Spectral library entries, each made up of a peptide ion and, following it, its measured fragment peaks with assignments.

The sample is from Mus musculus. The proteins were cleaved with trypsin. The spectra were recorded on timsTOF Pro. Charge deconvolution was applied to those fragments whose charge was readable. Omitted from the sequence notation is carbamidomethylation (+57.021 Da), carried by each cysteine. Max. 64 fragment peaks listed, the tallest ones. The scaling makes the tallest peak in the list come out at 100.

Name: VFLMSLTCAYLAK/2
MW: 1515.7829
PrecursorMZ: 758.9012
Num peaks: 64
219.149 9 a2
247.145 14 b2
261.161 2 internal FL
266.151 2
331.229 4 y3
360.227 27 b3
393.203 3
415.268 2
428.244 3
429.247 6
431.227 2
447.209 3
463.269 2
479.234 2 internal FLMS
481.293 3
491.268 6 b4
494.294 8 y4
530.282 2
533.235 4
542.338 5
550.303 4
565.331 3 y5
579.305 2
626.825 2 y11-18^2
630.325 2
635.829 8 y11^2
645.373 2
646.268 2
656.341 2
680.311 2
691.391 4 b6
693.361 2
726.362 2
727.367 3
731.144 2
782.385 2
791.429 4
815.417 2
820.008 3
826.412 61 y7
828.325 3
852.424 2
880.427 2
881.427 2
922.411 2
939.492 28 y8
949.002 2
986.714 2
993.449 2
1008.505 2 y9-18
1009.524 3
1011.476 2
1023.509 5 b9
1026.528 100 y9
1038.634 2
1052.711 2
1139.546 3 y10-18
1140.564 3
1141.551 3
1157.568 48 y10
1270.651 23 y11
1272.648 10
1467.749 2
1498.772 3
How sure: 99%

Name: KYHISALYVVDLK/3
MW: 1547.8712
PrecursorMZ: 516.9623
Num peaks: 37
260.196 3 y2
333.173 2
342.185 2 b6-17^2
351.193 2
375.221 2 y3
401.733 1
429.225 1 b3
474.291 9 y4
475.271 1
488.763 5 b8^2
524.296 2 b4-18
529.289 1 b9-18^2
538.296 3 b9^2
542.305 3 b4
560.832 1 y10^2
573.359 19 y5
629.331 1 b5
629.857 1
686.362 1
700.377 11 b6
736.424 3 y6
737.424 10
785.465 9 a7
785.478 1
797.430 2
813.463 23 b7
816.467 1
849.506 7 y7
920.543 3 y8
976.529 3 b8
1007.570 2
1007.581 3 y9
1420.779 2 y12
1532.871 5
1548.874 100 prec
1550.042 1
1933.042 5
How sure: 99%

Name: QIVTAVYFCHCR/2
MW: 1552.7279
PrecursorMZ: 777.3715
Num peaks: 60
214.153 2 a2
233.149 1
324.193 2 b3-17
390.234 2
417.189 2
425.239 3 b4-17
433.238 2
437.873 2
439.249 1
442.251 2
489.310 2
495.295 1 b5-18
496.272 2 b5-17
499.281 1
503.317 3
513.301 5 b5
521.231 2 y7^2
556.191 1
572.259 1
596.353 2
612.365 2 b6
628.322 2
632.234 1 y4
656.810 4 y10^2
657.801 2
663.282 2
666.339 4
705.364 2
712.538 3
714.331 1
719.087 1
727.381 2
763.371 2
769.367 14
769.884 5
769.933 2
775.425 3 b7
779.309 8 y5
779.425 19
836.432 1
938.354 2
942.355 2 y6
943.376 1
944.370 2
951.436 1
999.485 3
1043.438 2
1058.662 1
1098.488 1
1112.481 3 y8
1181.527 1
1213.527 4 y9
1312.589 4 y10
1313.610 3
1331.661 1
1331.693 2
1535.698 16
1551.700 10
1553.740 100 prec
1558.594 2
How sure: 99%

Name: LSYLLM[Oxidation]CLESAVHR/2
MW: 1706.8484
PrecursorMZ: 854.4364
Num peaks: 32
244.164 1
364.189 2 b3
477.273 3 b4
483.279 1
536.266 1
569.311 3 y5
591.356 1
606.316 1
641.849 1
722.877 1
737.395 1 b6
754.366 2 y12^2
754.402 2
754.880 1
797.890 1 y13^2
811.453 1 y7
823.434 3
824.919 1
845.434 3 prec-18^2
846.929 1
898.421 1
971.474 5 y8
973.490 1
1054.508 2 y9-64
1118.509 3 y9
1139.584 1
1168.597 1
1231.583 1
1231.596 2 y10
1344.683 3 y11
1643.848 4
1707.861 100 prec
How sure: 99%